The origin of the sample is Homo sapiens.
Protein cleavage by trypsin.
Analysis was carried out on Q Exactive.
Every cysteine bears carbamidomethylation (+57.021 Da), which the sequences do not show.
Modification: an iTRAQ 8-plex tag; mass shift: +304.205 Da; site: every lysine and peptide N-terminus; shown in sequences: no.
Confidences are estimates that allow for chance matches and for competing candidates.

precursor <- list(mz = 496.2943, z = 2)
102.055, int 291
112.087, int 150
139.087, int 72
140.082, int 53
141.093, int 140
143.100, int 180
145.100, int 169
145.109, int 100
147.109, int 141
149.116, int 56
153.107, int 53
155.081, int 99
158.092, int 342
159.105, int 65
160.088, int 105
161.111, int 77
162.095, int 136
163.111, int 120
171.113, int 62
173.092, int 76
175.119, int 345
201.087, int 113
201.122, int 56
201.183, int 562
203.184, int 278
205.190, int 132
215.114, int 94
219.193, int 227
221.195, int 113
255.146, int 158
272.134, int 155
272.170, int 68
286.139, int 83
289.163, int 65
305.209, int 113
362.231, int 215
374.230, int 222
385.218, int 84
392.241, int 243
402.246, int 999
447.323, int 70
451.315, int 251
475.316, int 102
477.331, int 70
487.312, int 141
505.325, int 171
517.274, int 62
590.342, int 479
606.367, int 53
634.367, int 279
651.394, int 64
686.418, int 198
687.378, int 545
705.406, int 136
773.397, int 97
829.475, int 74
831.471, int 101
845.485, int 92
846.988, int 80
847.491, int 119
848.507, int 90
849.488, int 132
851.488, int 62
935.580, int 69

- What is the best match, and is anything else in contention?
  GLDLGGR (0.95)

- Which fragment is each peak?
  y1 = 175.119 | y3 = 289.163 | y4 = 402.246 | y5 = 517.274 | b1 = 362.231 | b2 = 475.316 | b3 = 590.342 | y1-NH3 = 158.092 | y2-NH3 = 215.114 | y3-NH3 = 272.134 | y4-NH3 = 385.218 | a2 = 447.323 | internal DLG = 286.139 | imm(R-NH3) = 112.087